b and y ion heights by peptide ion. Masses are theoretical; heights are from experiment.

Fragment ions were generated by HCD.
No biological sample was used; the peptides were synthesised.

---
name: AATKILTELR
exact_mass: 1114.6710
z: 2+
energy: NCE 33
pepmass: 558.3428
peaks:
  744.46: 999  # y6
  631.38: 799  # y5
  288.20: 290  # y2
  518.29: 260  # y4
  872.56: 250  # y7
  436.78: 190  # y7^2
  487.31: 190  # y8^2
  175.12: 180  # y1
  485.31: 170  # b5
  973.60: 140  # y8
  143.08: 90  # b2
  522.82: 60  # y9^2
  244.13: 50  # b3
  372.22: 50  # b4
  417.25: 50  # y3
  598.39: 40  # b6
  828.48: 20  # b8

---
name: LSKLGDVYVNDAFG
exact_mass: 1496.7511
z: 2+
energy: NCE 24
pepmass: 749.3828
peaks:
  223.11: 999  # y2
  1275.66: 559  # b12
  602.81: 390  # b11^2
  713.42: 360  # b7
  638.33: 320  # b12^2
  975.55: 280  # b9
  876.48: 210  # b8
  711.87: 180  # b13^2
  785.35: 160  # y7
  1204.62: 120  # b11
  523.21: 110  # y5
  622.28: 110  # y6
  614.35: 100  # b6
  294.14: 90  # y3
  1089.59: 80  # b10
  329.22: 70  # b3
  442.30: 70  # b4
  499.32: 50  # b5
  201.12: 40  # b2
  409.17: 40  # y4
  488.28: 30  # b9^2
  545.30: 30  # b10^2
  1169.55: 30  # y11
  1297.64: 30  # y12
  357.21: 20  # b7^2
  438.74: 20  # b8^2
  884.41: 20  # y8
  649.32: 10  # y12^2
  692.84: 10  # y13^2
  1056.46: 10  # y10
  1384.67: 10  # y13

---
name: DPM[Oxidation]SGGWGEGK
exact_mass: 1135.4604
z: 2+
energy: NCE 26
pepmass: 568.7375
peaks:
  511.22: 999  # y10^2
  777.35: 539  # y8
  690.32: 320  # y7
  204.13: 220  # y2
  462.70: 220  # y9^2
  390.20: 180  # y4
  924.39: 170  # y9
  360.12: 120  # b3
  447.15: 110  # b4
  633.30: 110  # y6
  213.09: 80  # b2
  576.28: 50  # y5
  933.34: 50  # b9
  147.11: 40  # y1
  333.18: 40  # y3
  747.28: 40  # b7
  504.18: 30  # b5
  561.20: 30  # b6
  804.30: 20  # b8

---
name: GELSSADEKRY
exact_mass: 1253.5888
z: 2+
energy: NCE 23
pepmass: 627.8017
peaks:
  534.77: 999  # y9^2
  955.45: 519  # y8
  478.23: 410  # y8^2
  868.42: 370  # y7
  537.26: 250  # b10^2
  781.38: 240  # y6
  187.07: 200  # b2
  710.35: 200  # y5
  466.28: 190  # y3
  300.16: 180  # b3
  595.32: 170  # y4
  387.19: 120  # b4
  1068.53: 120  # y9
  789.33: 100  # b8
  338.18: 80  # y2
  599.29: 80  # y10^2
  434.71: 70  # y7^2
  660.28: 70  # b7
  474.22: 40  # b5
  545.26: 40  # b6
  917.42: 20  # b9

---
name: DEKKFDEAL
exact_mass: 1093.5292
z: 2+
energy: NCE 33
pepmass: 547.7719
peaks:
  132.10: 999  # y1
  203.14: 609  # y2
  245.08: 529  # b2
  648.34: 420  # b5
  482.22: 400  # b8^2
  963.44: 350  # b8
  763.36: 330  # b6
  850.47: 330  # y7
  722.37: 300  # y6
  892.40: 270  # b7
  382.18: 260  # b6^2
  490.26: 190  # y8^2
  446.71: 170  # b7^2
  425.74: 150  # y7^2
  501.27: 150  # b4
  324.67: 60  # b5^2
  373.17: 60  # b3

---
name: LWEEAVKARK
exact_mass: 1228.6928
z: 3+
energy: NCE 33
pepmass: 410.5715
peaks:
  502.35: 999  # y4
  801.49: 909  # y7
  374.25: 789  # y3
  558.81: 779  # y9^2
  672.45: 769  # y6
  465.77: 759  # y8^2
  601.41: 569  # y5
  930.54: 450  # y8
  401.25: 360  # y7^2
  336.73: 240  # y6^2
  147.11: 160  # y1
  300.17: 120  # b2
  301.21: 100  # y5^2
  251.68: 80  # y4^2
  303.21: 80  # y2
  558.26: 20  # b4

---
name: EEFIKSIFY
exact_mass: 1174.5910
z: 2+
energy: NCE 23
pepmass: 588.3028
peaks:
  182.08: 999  # y1
  329.15: 549  # y2
  657.36: 380  # y5
  917.51: 370  # y7
  994.52: 320  # b8
  259.09: 260  # b2
  770.44: 190  # y6
  847.46: 150  # b7
  406.16: 80  # b3
  459.26: 60  # y7^2
  497.77: 40  # b8^2
  519.24: 40  # b4
  529.27: 30  # y4
  734.37: 20  # b6
  442.23: 10  # y3

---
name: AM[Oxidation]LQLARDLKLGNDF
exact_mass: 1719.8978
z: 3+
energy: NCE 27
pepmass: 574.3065
peaks:
  751.92: 999  # y13^2
  219.08: 320  # b2
  695.38: 280  # y12^2
  631.35: 140  # y11^2
  574.81: 100  # y10^2
  166.09: 90  # y1
  778.42: 70  # b14^2
  825.44: 70  # y14^2
  281.11: 40  # y2
  332.16: 40  # b3
  539.29: 30  # y9^2
  565.26: 30  # y5
  460.22: 20  # b4
  693.36: 20  # y6
  720.90: 20  # b13^2
  806.44: 20  # y7
  452.18: 10  # y4

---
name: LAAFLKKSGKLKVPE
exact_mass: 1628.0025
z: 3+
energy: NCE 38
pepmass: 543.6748
peaks:
  245.11: 999  # y2
  185.13: 260  # b2
  256.17: 90  # b3
  148.06: 50  # y1
  344.18: 50  # y3
  403.23: 30  # b4
  557.35: 30  # y10^2
  613.90: 30  # y11^2
  687.43: 20  # y12^2
  722.95: 20  # y13^2
  643.42: 10  # b12^2
  758.47: 10  # y14^2
  985.60: 10  # y9